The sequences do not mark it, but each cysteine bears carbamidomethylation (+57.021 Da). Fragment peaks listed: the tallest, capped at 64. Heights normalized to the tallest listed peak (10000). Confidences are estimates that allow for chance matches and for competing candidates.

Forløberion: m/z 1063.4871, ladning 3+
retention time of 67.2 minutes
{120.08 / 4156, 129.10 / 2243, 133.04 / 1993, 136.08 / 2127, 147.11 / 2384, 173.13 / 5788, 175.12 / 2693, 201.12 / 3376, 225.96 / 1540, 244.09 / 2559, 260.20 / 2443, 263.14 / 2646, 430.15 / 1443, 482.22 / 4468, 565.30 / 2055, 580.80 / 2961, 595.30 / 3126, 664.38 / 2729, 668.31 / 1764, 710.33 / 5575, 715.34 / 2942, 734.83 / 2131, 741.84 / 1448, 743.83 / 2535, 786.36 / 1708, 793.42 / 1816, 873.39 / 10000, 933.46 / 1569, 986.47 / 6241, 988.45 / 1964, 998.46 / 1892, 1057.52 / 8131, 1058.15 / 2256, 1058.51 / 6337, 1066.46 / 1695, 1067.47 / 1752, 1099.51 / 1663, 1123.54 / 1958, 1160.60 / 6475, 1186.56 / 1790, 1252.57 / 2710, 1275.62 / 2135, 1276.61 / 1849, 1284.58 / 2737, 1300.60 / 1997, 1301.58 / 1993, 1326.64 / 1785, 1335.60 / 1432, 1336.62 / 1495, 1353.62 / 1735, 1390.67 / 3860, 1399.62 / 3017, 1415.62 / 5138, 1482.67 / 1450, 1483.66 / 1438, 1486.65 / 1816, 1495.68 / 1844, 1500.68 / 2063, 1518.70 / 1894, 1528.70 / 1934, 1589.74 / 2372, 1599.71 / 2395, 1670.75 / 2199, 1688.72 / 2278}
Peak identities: imm F at 120.08 | imm C(cam) at 133.04 | imm Y at 136.08 | y1 at 175.12 | EN internal at 244.09 | DNEA internal at 430.15 | y3 at 482.22 | b5 at 565.30 | y4 at 595.30 | b6 at 664.38 | b12-H2O(2+) at 668.31 | y5 at 710.33 | b13-H2O(2+) at 741.84 | b7 at 793.42 | y6 at 873.39 | y7 at 986.47 | y8 at 1057.52 | b18(2+) at 1066.46 | b10 at 1123.54 | y9 at 1186.56 | b11 at 1252.57 | y10 at 1300.60 | b12-H2O at 1335.60 | b12 at 1353.62 | y11 at 1415.62 | b13-H2O at 1482.67 | b13-NH3 at 1483.66 | b13 at 1500.68 | y12 at 1528.70 | y13 at 1688.72
Ranking:
* SVHQLVENTDETFCIDNEALYDICFR (0.99)
Modified residues: only the fixed ones | Chemical formula: C137H206N36O48S2 | Calculated mass: 3187.4227 Da | Share of listed intensity explained: 51% | Bonds covered: 18 of 25 | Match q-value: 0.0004 | Cleavage: one end was not made by the enzyme

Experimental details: Taxon: Scophthalmus maximus. Sample details: material: liver lipid droplets; time: 48 hours post-injection; treatment: PBS injection (control). Proteins were proteolysed with trypsin. Recorded with HCD fragmentation (instrument: Q Exactive HF).